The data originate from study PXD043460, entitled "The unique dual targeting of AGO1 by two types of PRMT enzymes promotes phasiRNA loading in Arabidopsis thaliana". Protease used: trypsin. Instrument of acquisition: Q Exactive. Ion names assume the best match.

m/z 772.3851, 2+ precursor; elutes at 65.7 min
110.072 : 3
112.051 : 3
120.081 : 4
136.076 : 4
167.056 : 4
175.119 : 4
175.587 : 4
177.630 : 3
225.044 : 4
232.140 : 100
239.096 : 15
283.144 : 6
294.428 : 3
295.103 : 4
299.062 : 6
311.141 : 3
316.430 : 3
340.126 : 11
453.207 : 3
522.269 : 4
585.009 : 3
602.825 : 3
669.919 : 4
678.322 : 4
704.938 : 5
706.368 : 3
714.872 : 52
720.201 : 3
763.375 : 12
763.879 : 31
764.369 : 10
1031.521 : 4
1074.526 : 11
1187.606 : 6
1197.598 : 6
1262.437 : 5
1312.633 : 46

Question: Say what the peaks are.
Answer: y1 +R = 175.119; y2 +G = 232.140; y6 = 678.322; y11 2+ = 602.825; y13 2+ +SH = 714.872; b3 +DSH = 340.126; b4 +L = 453.207; b11 = 1197.598; b12 +D = 1312.633; y10-NH3 = 1074.526; y11-NH3 = 1187.606; parent-H2O 2+ = 763.375; parent-NH3 2+ = 763.879; H immonium = 110.072; Y immonium = 136.076

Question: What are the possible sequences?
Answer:
  DSHLGSRLPAYDGR [99%]